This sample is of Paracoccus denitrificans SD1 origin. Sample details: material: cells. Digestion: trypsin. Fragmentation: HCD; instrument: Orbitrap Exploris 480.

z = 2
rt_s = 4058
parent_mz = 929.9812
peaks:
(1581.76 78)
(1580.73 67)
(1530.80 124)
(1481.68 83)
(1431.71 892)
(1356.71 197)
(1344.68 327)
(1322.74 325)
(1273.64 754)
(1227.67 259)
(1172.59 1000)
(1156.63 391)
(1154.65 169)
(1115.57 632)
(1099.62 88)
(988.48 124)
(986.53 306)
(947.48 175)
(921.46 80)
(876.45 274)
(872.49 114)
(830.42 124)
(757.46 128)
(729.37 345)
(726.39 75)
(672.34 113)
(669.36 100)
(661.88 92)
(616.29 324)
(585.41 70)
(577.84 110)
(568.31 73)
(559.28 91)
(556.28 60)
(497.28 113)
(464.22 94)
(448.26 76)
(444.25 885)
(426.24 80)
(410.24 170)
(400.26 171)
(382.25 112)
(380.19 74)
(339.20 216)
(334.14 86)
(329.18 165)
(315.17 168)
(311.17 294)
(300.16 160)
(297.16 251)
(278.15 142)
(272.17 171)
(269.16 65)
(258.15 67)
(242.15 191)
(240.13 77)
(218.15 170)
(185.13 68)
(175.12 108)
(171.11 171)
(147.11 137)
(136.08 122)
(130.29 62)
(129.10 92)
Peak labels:
147.11,y1 +K
218.15,y2 +A
444.25,y4 +PE
559.28,y5 +D
616.29,y6 +G
729.37,y7 +L
876.45,y8 +F
947.48,y9 +A
1115.57,y11 +PA
1172.59,y12 +G
1273.64,y13 +T
1344.68,y14 +A
1431.71,y15 +S
171.11,b2 +IG
242.15,b3 +A
329.18,b4 +S
129.10,y1-H2O
426.24,y4-H2O
311.17,b4-H2O
410.24,b5-H2O
497.28,b6-H2O
568.31,b7-H2O
669.36,b8-H2O
726.39,b9-H2O
921.46,p-NH3++
240.13,PAA internal
258.15,ASV internal
297.16,GPAA internal
315.17,GASV internal
Peptide matches: {"IGASVSATGPAAFLGDPEAK": "secure, 99%"}
Modified residues: none
Elemental formula: C82H131N21O28
Monoisotopic mass: 1857.9472 Da
Matched intensity: 63%
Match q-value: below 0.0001
Protein: Amino acid/amide ABC transporter substrate-binding protein, HAAT family (Pden_4797, A1BBG4)
Observed mass: 1857.948 Da
Residues the ladder does not order: I1-G2, P10-A11, P17-E18